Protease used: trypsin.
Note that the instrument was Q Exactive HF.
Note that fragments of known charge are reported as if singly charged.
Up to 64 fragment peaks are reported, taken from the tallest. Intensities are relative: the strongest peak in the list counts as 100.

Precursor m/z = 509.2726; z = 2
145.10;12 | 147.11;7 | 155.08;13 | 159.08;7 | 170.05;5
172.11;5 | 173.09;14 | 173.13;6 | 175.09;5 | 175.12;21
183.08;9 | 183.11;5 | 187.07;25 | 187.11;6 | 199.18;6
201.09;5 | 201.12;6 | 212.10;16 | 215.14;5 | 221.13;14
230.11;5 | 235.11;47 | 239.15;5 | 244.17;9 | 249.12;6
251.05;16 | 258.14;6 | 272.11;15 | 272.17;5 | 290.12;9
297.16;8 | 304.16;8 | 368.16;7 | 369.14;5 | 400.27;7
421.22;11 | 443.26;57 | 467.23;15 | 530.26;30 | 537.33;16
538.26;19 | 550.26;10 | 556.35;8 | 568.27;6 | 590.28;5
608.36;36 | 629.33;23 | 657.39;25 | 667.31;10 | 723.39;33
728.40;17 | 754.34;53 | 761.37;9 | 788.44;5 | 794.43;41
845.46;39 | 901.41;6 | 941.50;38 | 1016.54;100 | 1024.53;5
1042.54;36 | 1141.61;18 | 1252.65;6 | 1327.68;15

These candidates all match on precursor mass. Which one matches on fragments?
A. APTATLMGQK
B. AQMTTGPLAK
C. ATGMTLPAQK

C, peptide ATGMTLPAQK. b and y ions with a match: 1 for A, 1 for B and 8 for C.

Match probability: 99%
Assigned peaks: 145.10: a2, 147.11: y1, 155.08: b2-18, 173.09: b2, 212.10: b3-18, 230.11: b3, 258.14: y2-17, 443.26: y4, 556.35: y5, 657.39: y6, 788.44: y7, 845.46: y8